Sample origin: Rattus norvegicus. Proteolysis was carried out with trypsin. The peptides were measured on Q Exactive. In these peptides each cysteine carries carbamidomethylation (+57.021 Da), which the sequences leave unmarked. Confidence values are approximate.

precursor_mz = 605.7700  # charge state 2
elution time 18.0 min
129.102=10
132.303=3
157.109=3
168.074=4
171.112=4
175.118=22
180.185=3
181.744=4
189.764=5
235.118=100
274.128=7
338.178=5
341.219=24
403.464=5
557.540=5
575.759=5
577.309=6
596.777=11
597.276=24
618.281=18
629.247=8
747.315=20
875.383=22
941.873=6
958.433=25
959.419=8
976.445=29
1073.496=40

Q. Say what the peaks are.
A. 157.11 = y1-H2O, 175.12 = y1, 235.12 = b2, 618.28 = y5, 747.32 = y6, 875.38 = y7, 1073.50 = y9

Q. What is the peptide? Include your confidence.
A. HPTQEGEQER
Match probability: 90%
Other possibilities: none

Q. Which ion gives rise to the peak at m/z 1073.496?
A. It is y9 at m/z 1073.496: the last 9 residues (PTQEGEQER), charge 1+.

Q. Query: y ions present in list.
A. y1, y5, y6, y7 and y9.